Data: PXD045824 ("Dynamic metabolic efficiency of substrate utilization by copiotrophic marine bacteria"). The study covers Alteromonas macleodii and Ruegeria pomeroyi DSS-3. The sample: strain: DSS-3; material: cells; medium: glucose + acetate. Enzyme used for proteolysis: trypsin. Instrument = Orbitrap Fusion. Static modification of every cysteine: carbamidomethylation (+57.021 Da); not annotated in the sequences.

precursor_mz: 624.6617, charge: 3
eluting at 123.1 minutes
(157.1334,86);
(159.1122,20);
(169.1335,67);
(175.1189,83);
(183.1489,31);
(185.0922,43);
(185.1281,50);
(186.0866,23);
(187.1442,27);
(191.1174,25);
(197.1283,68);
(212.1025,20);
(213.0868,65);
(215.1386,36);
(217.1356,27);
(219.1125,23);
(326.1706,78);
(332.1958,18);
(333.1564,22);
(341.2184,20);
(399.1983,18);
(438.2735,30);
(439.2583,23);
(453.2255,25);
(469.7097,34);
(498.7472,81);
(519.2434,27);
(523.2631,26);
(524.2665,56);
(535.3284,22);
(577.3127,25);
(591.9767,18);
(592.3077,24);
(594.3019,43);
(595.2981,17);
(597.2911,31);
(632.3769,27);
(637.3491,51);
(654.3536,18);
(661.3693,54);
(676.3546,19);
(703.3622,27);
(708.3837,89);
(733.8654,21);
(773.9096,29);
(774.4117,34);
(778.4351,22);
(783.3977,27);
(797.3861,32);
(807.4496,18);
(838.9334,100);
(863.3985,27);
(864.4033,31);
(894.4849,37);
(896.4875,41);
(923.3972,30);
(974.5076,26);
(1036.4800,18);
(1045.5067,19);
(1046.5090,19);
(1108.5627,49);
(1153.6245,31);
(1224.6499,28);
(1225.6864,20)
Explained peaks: 175.12 y1 | 661.37 y5 | 1108.56 y9 | 773.91 y13++ | 213.09 b2 | 326.17 b3 | 185.09 a2 | 774.41 y13++ 13C
First choice: DPLPVEIGMMKPFLER
Match confidence: fairly high
Other contenders: ALFANMAGSLIEHEQIK, very low
Mods: none; Precursor mass error: -2.8 ppm; Intensity explained: 19%; Cleavages seen: 5 of 15; Source protein: Type-4 uracil-DNA glycosylase (udgA, Q5LX74); Species: Ruegeria pomeroyi; Neutral mass: 1870.963 Da; Order not shown by the fragments: D1-P2, P4-I7, G8-K11, P12-E15